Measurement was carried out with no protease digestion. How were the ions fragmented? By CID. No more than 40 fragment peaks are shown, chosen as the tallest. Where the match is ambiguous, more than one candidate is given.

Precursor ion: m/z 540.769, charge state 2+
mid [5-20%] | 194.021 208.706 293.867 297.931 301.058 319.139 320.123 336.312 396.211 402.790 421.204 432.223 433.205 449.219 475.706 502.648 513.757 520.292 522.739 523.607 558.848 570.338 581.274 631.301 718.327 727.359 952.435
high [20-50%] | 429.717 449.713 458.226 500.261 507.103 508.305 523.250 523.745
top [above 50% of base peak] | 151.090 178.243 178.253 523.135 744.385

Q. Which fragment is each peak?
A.
581.274  y5
718.327  y6
952.435  y8
500.261  b4
631.301  b5
744.385  b6
429.717  b7^2+
458.226  b8^2+
319.139  y3-H2O
320.123  y3-NH3
432.223  y4-H2O
433.205  y4-NH3
727.359  b6-NH3
421.204  b7-NH3^2+
449.219  b8-H2O^2+
449.713  b8-NH3^2+

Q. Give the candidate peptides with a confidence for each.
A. {"KYAHMINGF": 0.99}

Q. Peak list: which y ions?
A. y5, y6 and y8.

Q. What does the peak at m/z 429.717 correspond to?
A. m/z 429.717 = b7^2+; the first 7 residues (KYAHMIN), charge 2+.